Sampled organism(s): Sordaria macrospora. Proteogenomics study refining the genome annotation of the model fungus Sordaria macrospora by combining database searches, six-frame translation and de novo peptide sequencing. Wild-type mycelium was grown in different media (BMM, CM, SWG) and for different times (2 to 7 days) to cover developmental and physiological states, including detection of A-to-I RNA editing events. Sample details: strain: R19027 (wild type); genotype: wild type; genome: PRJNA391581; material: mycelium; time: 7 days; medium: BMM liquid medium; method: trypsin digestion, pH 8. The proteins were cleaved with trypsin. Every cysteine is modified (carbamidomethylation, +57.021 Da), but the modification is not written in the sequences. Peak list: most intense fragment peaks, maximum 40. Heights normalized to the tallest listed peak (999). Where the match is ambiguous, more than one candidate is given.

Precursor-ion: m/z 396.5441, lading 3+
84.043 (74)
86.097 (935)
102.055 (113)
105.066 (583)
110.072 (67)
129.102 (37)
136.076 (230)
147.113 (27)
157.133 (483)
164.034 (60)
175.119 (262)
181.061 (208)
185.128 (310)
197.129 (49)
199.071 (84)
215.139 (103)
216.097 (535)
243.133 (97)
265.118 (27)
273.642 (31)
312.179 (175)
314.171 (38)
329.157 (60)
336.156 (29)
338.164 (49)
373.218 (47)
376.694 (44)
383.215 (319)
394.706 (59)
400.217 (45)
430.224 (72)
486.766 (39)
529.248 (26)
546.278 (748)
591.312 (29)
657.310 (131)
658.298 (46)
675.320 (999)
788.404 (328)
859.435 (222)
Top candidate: SQLAIEYAHR
Conf.: high
Elemental formula: C52H82N16O16; Theoretical neutral mass: 1186.6095 Da; Error: +0.8 ppm; Bond coverage: 8 of 9; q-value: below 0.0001; Protein match: Kinesin light chain (SMACR_06355, A0A8S8ZHW1); Protein positions: 432-441; Measured neutral mass: 1186.610 Da
Labelled peaks: 175.119: y1; 312.179: y2; 383.215: y3; 546.278: y4; 273.642: y4^2; 675.320: y5; 338.164: y5^2; 788.404: y6; 394.706: y6^2; 859.435: y7; 430.224: y7^2; 486.766: y8^2; 216.097: b2; 400.217: b4; 529.248: y4-NH3; 657.310: y5-H2O; 658.298: y5-NH3; 329.157: y5-H2O^2; 199.071: b2-NH3; 157.133: int. LA-CO; 185.128: int. LA; 215.139: int. IE-CO; 243.133: int. IE; 314.171: int. AIE; 84.043: imm(E-H2O); 86.097: imm(L/I); 102.055: imm(E); 110.072: imm(H); 136.076: imm(Y)